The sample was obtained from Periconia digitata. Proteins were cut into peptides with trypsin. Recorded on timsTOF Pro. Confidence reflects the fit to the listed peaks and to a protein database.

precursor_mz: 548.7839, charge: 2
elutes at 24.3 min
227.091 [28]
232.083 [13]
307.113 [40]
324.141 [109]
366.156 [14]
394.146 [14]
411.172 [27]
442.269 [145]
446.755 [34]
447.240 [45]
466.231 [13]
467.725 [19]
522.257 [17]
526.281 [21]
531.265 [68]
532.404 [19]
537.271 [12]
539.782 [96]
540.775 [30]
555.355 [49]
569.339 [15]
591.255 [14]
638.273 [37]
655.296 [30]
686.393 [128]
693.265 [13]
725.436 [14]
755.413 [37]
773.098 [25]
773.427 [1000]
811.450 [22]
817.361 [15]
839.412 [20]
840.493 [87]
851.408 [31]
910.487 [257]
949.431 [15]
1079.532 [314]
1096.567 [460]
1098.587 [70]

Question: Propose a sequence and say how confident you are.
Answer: WHSMIPLGR - confident, 99%

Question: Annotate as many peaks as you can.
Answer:
y4 442.269
y5 555.355
y6 686.393
y7 773.427
y8 910.487
b2 324.141
b3 411.172
b5 655.296
y7-H2O 755.413
prec-H2O++ 539.782

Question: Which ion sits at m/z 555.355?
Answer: That peak, m/z 555.355, is y5: the last 5 residues (IPLGR), charge 1+.

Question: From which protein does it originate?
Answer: NADP-dependent mannitol dehydrogenase (PDIGIT_LOCUS2583, A0A9W4U528), residues 222 to 230.

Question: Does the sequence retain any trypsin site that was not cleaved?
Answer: None were missed.

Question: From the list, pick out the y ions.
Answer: y4, y5, y6, y7 and y8.